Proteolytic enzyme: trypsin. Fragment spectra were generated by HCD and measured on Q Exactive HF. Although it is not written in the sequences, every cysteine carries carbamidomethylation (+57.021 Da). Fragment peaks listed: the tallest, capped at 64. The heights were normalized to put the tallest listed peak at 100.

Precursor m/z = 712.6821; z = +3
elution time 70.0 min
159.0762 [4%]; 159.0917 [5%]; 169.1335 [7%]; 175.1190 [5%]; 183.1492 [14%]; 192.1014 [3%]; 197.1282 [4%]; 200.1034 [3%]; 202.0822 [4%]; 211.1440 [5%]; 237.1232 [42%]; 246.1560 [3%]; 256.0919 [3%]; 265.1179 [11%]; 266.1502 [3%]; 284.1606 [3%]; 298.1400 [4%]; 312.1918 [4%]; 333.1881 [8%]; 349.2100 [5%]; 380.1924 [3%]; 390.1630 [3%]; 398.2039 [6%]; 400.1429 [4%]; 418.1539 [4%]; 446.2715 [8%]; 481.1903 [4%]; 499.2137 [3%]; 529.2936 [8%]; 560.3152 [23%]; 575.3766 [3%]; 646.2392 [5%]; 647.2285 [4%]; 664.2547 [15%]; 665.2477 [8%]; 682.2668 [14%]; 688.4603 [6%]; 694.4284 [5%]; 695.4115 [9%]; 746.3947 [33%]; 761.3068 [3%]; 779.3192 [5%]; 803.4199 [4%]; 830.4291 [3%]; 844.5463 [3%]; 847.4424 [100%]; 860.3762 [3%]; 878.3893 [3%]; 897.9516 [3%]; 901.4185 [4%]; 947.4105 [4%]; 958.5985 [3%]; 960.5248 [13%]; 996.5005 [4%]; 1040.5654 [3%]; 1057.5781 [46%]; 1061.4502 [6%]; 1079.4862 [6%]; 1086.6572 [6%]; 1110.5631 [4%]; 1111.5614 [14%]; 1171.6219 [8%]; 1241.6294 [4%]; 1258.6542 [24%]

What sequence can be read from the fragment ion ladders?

The precursor m/z of 712.6821 at charge 3+ translates to a neutral mass of 2135.024 Da.

Reading from the C-terminal end, the y series starts at water plus a proton (19.018):
y1 175.1190: +156.1012 = R
y2 246.1560: +71.0370 = A
y3 333.1881: +87.0321 = S
y4 446.2715: +113.0834 = L/I
y5 560.3152: +114.0437 = N
y6 746.3947: +186.0795 = W
y7 847.4424: +101.0477 = T
y8 960.5248: +113.0824 = L/I
y9 1057.5781: +97.0533 = P
y10 1171.6219: +114.0438 = N
y11 1258.6542: +87.0323 = S
From the last y ion up to MH+: 877.38 = unidentified residues

b series | from N-terminus | start H+ (1.007):
b2 265.1179: +264.1106 = a gap, perhaps T + Y
b4 481.1903: +216.0724 = a gap, perhaps D + T, or E + S
b6 682.2668: +201.0765 = a gap, perhaps N + S
b7 779.3192: +97.0524 = P
b8 878.3893: +99.0701 = V

Partial sequence: {264.1106}{216.0724}{201.0765}PVSNPLTWNLSAR. Mass does not tell L from I, so L stands for either.

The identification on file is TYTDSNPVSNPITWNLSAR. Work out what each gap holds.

Gap 264.1106 -> TY (264.111)
Gap 216.0724 -> TD (216.075)
Gap 201.0765 -> SN (201.075)
The whole peptide comes to 2135.028 Da, against 2135.024 measured.

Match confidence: 99%
What each peak is: y1 (175.1190); y2 (246.1560); y3 (333.1881); y4 (446.2715); y5 (560.3152); y6 (746.3947); y7 (847.4424); y8 (960.5248); y9 (1057.5781); y9²⁺ (529.2936); y10 (1171.6219); y11 (1258.6542); b2 (265.1179); b4 (481.1903); b6 (682.2668); b7 (779.3192); b8 (878.3893); y11-NH3 (1241.6294); b6-H2O (664.2547); b6-NH3 (665.2477); b7-H2O (761.3068); b8-H2O (860.3762); b9-H2O (947.4105); b10-H2O (1061.4502); a2 (237.1232); internal-SA (159.0762); internal-PV-CO (169.1335); internal-PI-CO (183.1492); internal-PV (197.1282); internal-SN (202.0822); internal-PI (211.1440); internal-PVS-H2O (266.1502); internal-PVS (284.1606); internal-PIT (312.1918); internal-SNPV (398.2039); internal-TDSN (418.1539); immonium W (159.0917)